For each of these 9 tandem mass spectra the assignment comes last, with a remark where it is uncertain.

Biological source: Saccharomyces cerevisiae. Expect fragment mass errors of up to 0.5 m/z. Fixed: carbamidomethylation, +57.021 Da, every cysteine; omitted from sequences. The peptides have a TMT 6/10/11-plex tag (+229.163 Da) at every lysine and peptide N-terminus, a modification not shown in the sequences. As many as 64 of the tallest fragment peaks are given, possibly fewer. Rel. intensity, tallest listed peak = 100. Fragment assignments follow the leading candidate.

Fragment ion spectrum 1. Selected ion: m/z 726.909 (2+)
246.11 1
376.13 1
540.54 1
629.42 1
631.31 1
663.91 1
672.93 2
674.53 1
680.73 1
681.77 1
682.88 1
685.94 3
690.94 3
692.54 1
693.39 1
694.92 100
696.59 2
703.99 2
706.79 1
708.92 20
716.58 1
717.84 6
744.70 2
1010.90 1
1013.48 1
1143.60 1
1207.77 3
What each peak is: none made
Candidates: no confident match

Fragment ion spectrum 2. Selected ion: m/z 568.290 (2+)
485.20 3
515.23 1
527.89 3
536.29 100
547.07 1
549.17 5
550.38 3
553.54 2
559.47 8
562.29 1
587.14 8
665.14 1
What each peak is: none made
Candidates: none found

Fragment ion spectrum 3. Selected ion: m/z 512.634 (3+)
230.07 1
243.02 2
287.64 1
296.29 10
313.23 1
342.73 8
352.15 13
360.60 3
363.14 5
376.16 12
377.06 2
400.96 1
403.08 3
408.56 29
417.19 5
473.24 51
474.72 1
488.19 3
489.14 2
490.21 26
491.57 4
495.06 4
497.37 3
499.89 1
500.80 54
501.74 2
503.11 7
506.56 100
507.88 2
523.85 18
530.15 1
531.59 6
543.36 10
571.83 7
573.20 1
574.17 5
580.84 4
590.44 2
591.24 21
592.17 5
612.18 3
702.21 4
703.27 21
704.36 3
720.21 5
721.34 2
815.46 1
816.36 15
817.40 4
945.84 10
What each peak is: y3++ at 296.29, y4++ at 360.60, y1 at 376.16, y1 iso1 at 377.06, y5++ at 417.19, b6++ at 473.24, y6-H2O++ at 488.19, y2 at 490.21, y6++ at 497.37, precursor-H2O+++ at 506.56, b7++ at 523.85, b3 at 543.36, b8-H2O++ at 571.83, b8++ at 580.84, y3 at 591.24, y3 iso1 at 592.17, b4 at 703.27, b4 iso1 at 704.36, y4 at 720.21, y4 iso1 at 721.34, b5 at 816.36, b5 iso1 at 817.40
Candidates:
* SIICIETNK (very strong, 99%)
Molecular formula: C61[13C]8H120N14[15N]2O20S; Intensity explained: 65%; Residues whose order the peaks leave open: S1-I3

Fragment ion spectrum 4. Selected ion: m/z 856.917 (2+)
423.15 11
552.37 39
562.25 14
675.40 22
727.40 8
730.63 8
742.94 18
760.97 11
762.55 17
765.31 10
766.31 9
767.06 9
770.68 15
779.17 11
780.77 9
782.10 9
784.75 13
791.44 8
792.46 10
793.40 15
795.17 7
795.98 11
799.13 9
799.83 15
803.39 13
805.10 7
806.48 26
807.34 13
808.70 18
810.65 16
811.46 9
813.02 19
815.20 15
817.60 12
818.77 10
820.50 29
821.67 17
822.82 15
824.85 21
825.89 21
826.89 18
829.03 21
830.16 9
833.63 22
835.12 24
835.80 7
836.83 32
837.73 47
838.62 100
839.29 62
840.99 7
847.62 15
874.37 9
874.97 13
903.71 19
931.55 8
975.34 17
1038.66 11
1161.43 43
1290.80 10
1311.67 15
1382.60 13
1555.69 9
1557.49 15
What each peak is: y3 at 423.15, y4 at 552.37, b3 at 562.25, b4 at 675.40, b6 at 975.34, y8 at 1038.66, b8 at 1161.43, b9 at 1290.80, y10 at 1311.67, y11 at 1382.60
Candidates:
* TACIWNADEFTR (very strong, 99%)
Molecular formula: C72[13C]4H114N19[15N]O23S; Intensity explained: 18%; Residues whose order the peaks leave open: W5-N6, A7-D8, F10-R12

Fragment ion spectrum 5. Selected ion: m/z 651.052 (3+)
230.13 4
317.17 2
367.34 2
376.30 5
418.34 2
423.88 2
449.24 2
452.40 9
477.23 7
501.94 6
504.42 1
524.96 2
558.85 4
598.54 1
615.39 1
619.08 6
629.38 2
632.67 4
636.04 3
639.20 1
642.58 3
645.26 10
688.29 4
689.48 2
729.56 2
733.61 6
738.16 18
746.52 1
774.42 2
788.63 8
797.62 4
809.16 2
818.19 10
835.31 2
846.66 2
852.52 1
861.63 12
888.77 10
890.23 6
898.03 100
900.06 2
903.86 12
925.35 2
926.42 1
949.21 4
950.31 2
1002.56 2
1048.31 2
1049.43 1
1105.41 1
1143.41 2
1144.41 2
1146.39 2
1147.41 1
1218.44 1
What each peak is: y1 at 376.30, b5++ at 418.34, a2 at 449.24, y4++ at 452.40, b2 at 477.23, y5++ at 501.94, y6++ at 558.85, y7++ at 632.67, precursor-H2O+++ at 645.26, b4 at 688.29, b4 iso1 at 689.48, y2 at 733.61, y9++ at 738.16, b10++ at 788.63, y10++ at 818.19, b5 at 835.31, y4 at 903.86, b7 at 1048.31, b7 iso1 at 1049.43
Candidates:
* SCPNFNVGIKK (very strong, 99%)
Molecular formula: C79[13C]12H150N19[15N]3O22S; Intensity explained: 37%; Residues whose order the peaks leave open: P3-N4, G8-I9

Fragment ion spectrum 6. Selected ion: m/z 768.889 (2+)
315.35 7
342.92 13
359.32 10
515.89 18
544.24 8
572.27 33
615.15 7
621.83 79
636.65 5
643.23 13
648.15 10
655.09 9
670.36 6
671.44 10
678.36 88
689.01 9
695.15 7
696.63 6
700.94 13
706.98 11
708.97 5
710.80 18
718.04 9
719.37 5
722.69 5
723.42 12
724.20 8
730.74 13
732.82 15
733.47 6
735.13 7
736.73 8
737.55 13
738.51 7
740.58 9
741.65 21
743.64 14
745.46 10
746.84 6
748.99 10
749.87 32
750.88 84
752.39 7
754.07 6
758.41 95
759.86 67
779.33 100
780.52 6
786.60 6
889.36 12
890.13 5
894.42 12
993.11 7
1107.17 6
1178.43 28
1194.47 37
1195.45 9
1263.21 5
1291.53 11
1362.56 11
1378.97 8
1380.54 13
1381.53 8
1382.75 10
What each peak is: a1 at 315.35, y3 at 359.32, b3 at 544.24, a4 at 615.15, b4 at 643.23, y5 at 648.15, b5 at 758.41, precursor-H2O++ at 759.86, y6 at 779.33, y6 iso1 at 780.52, b6 at 889.36, y7 at 894.42, b8 at 1178.43, y10 at 1194.47, y10 iso1 at 1195.45, b9 at 1291.53, b10 at 1362.56
Candidates:
* LSNVDMCELAR (very strong, 99%)
Molecular formula: C60[13C]4H110N17[15N]O21S2; Intensity explained: 39%; Residues whose order the peaks leave open: S2-N3, C7-E8

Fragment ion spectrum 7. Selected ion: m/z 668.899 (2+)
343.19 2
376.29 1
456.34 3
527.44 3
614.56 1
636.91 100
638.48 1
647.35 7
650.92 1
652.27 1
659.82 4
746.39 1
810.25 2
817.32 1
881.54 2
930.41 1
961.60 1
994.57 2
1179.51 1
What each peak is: none made
Candidates: no confident match

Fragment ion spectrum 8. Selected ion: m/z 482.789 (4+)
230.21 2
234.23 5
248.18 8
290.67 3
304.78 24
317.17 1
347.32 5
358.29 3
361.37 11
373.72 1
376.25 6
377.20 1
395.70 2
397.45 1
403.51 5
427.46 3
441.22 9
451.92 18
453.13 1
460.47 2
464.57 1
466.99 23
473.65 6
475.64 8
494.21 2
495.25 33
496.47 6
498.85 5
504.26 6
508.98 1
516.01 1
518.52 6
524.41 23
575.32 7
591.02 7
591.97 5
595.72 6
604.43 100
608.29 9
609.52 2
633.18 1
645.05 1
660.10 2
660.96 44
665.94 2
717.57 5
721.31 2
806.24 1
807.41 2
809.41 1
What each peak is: b3++ at 248.18, b4++ at 304.78, b5++ at 361.37, y1 at 376.25, y1 iso1 at 377.20, b6++ or y7+++ at 441.22, b8+++ at 451.92, y4++ at 466.99, b9+++ at 475.64, b3 at 495.25, b7++ at 498.85, y2 at 504.26, y5++ at 524.41, y3 at 575.32, y6++ at 604.43, b4 at 608.29, y7++ at 660.96, y8++ at 717.57, b5 at 721.31
Candidates:
* AGHLLCDKAQK (very strong, 99%)
Molecular formula: C76[13C]12H149N20[15N]3O22S; Intensity explained: 80%; Residues whose order the peaks leave open: A1-H3

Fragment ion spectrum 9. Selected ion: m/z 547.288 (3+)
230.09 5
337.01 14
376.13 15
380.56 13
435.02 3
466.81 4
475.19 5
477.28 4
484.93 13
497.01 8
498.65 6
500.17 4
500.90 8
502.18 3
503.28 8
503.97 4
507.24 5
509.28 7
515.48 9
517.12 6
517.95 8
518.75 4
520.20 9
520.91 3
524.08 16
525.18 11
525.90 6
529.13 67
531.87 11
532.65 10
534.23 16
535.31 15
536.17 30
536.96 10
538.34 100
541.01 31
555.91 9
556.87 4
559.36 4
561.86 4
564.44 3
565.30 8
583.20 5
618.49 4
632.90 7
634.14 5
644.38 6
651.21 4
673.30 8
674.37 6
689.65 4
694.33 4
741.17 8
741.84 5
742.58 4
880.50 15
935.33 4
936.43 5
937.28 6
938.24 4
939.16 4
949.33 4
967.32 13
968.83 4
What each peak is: y3++ at 337.01, y1 at 376.13, y4++ at 380.56, a3 at 503.28, y2 at 536.17, precursor-H2O+++ at 541.01, y3 at 673.30, b4 at 694.33, b6 at 880.50, b7-H2O at 949.33, b7 at 967.32
Candidates:
* VTTYGESHCK (very strong, 98%)
Molecular formula: C65[13C]8H116N16[15N]2O22S; Intensity explained: 24%; Residues whose order the peaks leave open: V1-Y4, G5-E6